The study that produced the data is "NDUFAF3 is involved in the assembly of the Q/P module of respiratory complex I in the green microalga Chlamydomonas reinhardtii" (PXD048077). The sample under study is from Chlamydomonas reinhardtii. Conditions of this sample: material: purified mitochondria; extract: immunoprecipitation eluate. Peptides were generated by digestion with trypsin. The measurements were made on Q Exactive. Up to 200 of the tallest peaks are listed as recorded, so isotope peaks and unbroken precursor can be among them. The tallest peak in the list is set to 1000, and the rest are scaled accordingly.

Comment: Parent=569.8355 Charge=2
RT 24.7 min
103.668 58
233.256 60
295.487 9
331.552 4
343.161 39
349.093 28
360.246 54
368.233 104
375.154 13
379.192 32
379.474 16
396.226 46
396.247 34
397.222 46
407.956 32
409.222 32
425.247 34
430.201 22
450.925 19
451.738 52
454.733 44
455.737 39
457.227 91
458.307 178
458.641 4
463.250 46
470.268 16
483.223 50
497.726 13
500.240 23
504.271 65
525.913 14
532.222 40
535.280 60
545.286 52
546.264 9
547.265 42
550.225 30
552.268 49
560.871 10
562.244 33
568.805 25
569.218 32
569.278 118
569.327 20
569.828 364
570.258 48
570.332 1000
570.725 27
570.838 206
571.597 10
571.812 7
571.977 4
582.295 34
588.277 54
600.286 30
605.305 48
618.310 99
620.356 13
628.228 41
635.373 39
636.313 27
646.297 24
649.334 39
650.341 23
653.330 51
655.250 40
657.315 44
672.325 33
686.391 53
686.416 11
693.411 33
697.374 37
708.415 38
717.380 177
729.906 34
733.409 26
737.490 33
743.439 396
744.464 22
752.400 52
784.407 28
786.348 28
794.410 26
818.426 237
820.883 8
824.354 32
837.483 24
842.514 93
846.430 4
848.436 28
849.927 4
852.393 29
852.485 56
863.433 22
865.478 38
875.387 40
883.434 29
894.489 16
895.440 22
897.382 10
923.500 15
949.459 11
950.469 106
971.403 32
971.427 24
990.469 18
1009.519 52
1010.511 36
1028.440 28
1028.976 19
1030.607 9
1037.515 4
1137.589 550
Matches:
1) (-17.03)-QGKVGEVAIVR (almost certain)
Modifications: cyclisation to pyroglutamate on the N-terminus | Elemental formula: C50H87N15O15 | Calculated mass: 1137.6506 Da | Intensity explained: 15% | Species: Chlamydomonas reinhardtii | Precursor neutral mass: 1137.656 Da | Residues the ladder does not order: Q1-K3, V10-R11
Matched peaks:
ion	m/z
a4	368.233
b4-NH3	379.192
b4	396.226
y4	458.307
b6	582.295
y6	686.416
y7	743.439
b8	752.400
a9	837.483
y8	842.514
b9-NH3	848.436
b9	865.478